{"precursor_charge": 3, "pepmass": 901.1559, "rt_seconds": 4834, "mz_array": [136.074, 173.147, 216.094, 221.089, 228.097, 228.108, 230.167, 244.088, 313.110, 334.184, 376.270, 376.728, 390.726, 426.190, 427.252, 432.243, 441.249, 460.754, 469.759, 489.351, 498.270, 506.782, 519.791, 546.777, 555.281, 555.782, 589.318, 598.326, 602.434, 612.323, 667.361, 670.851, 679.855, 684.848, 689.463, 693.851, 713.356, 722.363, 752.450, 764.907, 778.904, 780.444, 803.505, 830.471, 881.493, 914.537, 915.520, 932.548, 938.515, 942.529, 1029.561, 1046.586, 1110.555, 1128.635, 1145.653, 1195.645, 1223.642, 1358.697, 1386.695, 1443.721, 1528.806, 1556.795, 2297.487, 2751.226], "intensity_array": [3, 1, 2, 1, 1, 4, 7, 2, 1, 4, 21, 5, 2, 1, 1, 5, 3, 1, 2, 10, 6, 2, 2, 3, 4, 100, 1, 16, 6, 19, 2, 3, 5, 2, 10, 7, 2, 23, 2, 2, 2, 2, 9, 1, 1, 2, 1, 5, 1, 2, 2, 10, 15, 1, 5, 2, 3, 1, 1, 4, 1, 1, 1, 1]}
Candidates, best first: {"[TMT6plex]-VGSH[Carbamidomethyl]ITGGDIYGIVNENSLIK[TMT6plex]": "70%"}
Measured neutral mass: 2700.446 Da
What each peak is: Y immonium (136.074), int TGG (216.094), int YG (221.089), cleaved tag (230.167), int NE (244.088), b4++ (334.184), y1 (376.270), b5++ (390.726), b6-H2O++ (432.243), b6++ (441.249), b7-H2O++ (460.754), b7++ (469.759), y2 (489.351), b8++ (498.270), b9-H2O++ (546.777), b9++ (555.782), y3 (602.434), b10++ (612.323), b4 (667.361), b11-H2O++ (684.848), y4 (689.463), b11++ (693.851), b12-H2O++ (713.356), b12++ (722.363), a5 (752.450), b13++ (778.904), b5 (780.444), y5 (803.505), b6 (881.493), y6-H2O (914.537), y6-NH3 (915.520), y6 (932.548), b7 (938.515), y7-NH3 (1029.561), y7 (1046.586), b9 (1110.555), y8-NH3 (1128.635), y8 (1145.653), a10 (1195.645), b10 (1223.642), a11 (1358.697), b11 (1386.695), b12 (1443.721), a13 (1528.806), b13 (1556.795)

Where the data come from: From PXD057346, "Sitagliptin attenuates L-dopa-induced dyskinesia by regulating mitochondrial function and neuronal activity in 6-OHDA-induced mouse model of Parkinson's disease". The analysed material came from Mus musculus. The digesting enzyme was trypsin. Instrument: Orbitrap Exploris 240, HCD.